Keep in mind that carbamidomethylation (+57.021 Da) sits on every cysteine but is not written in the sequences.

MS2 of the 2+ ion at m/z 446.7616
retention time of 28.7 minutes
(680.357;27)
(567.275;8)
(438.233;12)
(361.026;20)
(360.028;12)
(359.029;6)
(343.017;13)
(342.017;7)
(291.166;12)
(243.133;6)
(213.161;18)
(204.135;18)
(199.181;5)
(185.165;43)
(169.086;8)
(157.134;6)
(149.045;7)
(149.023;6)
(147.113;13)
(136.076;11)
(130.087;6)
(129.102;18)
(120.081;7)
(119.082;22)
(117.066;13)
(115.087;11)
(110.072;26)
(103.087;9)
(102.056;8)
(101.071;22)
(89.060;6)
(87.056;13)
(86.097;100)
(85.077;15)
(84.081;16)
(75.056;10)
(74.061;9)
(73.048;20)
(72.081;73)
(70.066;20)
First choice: VLLEFSGK, 99%
Formula: C42H69N9O12; Monoisotopic mass: 891.5066 Da; Intensity explained: 56%; Cleavages seen: 6 of 7; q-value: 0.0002; Protein's organism: Anaerostipes caccae; Neutral mass: 891.509 Da; Residues the ladder does not order: V1-L2
Fragment ions:
* 147.113 = y1
* 204.135 = y2
* 291.166 = y3
* 438.233 = y4
* 567.275 = y5
* 680.357 = y6
* 213.161 = b2
* 129.102 = y1-H2O
* 130.087 = y1-NH3
* 185.165 = a2
* 243.133 = LE internal
* 72.081 = immonium V
* 84.081 = immonium K-NH3
* 86.097 = immonium L/I
* 102.056 = immonium E
* 120.081 = immonium F

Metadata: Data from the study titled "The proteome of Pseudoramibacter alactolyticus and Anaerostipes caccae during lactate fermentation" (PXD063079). The study covers Anaerostipes caccae and Pseudoramibacter alactolyticus. The proteins had been digested by trypsin. The mass spectrometer used was Q Exactive, with HCD as the fragmentation method.